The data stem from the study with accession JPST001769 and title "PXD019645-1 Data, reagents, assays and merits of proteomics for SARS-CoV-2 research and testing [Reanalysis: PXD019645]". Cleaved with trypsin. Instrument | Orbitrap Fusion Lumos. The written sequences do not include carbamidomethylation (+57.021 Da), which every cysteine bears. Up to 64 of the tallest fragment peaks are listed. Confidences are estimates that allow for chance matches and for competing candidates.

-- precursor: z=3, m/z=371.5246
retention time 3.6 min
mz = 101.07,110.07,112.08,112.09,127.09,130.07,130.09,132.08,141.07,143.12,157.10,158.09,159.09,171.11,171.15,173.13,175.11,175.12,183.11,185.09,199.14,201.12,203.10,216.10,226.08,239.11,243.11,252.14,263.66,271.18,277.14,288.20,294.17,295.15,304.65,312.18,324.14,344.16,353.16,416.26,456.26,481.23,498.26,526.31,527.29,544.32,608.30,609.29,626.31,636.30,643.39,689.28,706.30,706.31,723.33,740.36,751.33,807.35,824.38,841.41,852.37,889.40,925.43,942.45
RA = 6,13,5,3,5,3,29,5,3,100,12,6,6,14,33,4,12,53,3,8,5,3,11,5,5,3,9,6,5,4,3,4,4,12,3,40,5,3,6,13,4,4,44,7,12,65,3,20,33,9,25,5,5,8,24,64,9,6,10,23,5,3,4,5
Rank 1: AVTTNQWHR
Match confidence: 99%
Other possibilities: none in contention
Formula: C48H73N17O14
Theoretical neutral mass: 1111.5523 Da
Explained intensity: 63%
Measured neutral mass: 1111.552 Da
Identified fragments: immonium Q = 101.07; immonium H = 110.07; immonium R-NH3 = 112.09; a2 = 143.12; y1-NH3 = 158.09; immonium W = 159.09; b2 = 171.11; internal-VT-CO = 173.13; internal-TT-CO = 175.11; y1 = 175.12; internal-VT-H2O = 183.11; internal-TT-H2O = 185.09; internal-VT = 201.12; internal-TT = 203.10; internal-TN = 216.10; internal-NQ = 243.11; y2-H2O = 294.17; y2-NH3 = 295.15; y2 = 312.18; internal-WH = 324.14; internal-TNQ = 344.16; y3-NH3 = 481.23; y3 = 498.26; y4-NH3 = 609.29; y4 = 626.31; y5-NH3 = 723.33; y5 = 740.36; y6-NH3 = 824.38; y6 = 841.41; y7-NH3 = 925.43; y7 = 942.45